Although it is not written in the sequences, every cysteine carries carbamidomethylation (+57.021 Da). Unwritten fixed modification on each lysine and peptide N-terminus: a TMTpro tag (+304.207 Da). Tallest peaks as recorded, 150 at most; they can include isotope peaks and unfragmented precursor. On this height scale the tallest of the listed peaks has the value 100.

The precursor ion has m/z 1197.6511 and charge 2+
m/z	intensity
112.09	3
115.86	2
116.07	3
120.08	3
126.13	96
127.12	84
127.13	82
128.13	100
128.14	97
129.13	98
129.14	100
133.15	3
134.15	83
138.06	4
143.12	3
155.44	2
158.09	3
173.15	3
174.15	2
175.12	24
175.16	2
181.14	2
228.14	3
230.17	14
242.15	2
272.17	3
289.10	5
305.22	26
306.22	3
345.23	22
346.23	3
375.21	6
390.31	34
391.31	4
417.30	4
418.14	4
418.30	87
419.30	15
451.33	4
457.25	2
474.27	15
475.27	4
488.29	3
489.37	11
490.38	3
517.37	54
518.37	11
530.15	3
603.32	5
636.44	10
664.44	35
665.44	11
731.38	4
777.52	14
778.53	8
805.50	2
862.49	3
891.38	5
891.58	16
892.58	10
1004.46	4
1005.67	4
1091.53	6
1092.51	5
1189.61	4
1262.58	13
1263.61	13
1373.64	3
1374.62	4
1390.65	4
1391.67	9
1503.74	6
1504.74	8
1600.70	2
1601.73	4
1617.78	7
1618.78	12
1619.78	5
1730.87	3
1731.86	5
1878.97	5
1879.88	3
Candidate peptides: {"LVFLNLQGNSLCQEEGIR": "99%"}
Elemental formula: C98[13C]7H173N27[15N]2O32S
Error: +7.5 ppm
Intensity explained: 91%
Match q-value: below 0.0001
From protein: Geranylgeranyl transferase type-2 subunit alpha (Rabggta, Q9JHK4)
Protein positions: 535-552
Taxon: Mus musculus
Precursor neutral mass: 2393.288 Da
Marked peaks: immonium R-NH3 at 112.09; immonium F at 120.08; tag reporter at 126.13; tag reporter at 127.12; tag reporter at 127.13; tag reporter at 128.13; tag reporter at 128.14; tag reporter at 129.13; tag reporter at 129.14; tag reporter at 133.15; tag reporter at 134.15; y_1-NH3+ at 158.09; y_1+ at 175.12; internal LN at 228.14; internal LQ at 242.15; internal CQ at 289.10; cleaved tag at 305.22; cleaved tag isotope at 306.22; y_3+ at 345.23; internal FLN at 375.21; a_1+ at 390.31; a_1+ isotope at 391.31; internal CQE at 418.14; b_1+ at 418.30; b_1+ isotope at 419.30; y_4-NH3+ at 457.25; y_4+ at 474.27; y_4+ isotope at 475.27; a_2+ at 489.37; a_2+ isotope at 490.38; b_2+ at 517.37; b_2+ isotope at 518.37; y_5+ at 603.32; a_3+ at 636.44; b_3+ at 664.44; b_3+ isotope at 665.44; y_6+ at 731.38; b_4+ at 777.52; b_4+ isotope at 778.53; b_5+ at 891.58; b_5+ isotope at 892.58; y_9+ at 1091.53; y_11+ at 1262.58; y_12-NH3+ at 1373.64; y_12+ at 1390.65; y_13+ at 1503.74; y_13+ isotope at 1504.74; y_14+ at 1617.78; y_14+ isotope at 1618.78; y_14+ 2nd isotope at 1619.78; y_15+ at 1730.87; y_15+ isotope at 1731.86

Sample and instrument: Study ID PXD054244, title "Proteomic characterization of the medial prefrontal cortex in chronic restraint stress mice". Taxon: Mus musculus. Sample conditions: material: medial prefrontal cortex. Protease for the digest: trypsin. For these measurements the instrument was Orbitrap Fusion Lumos.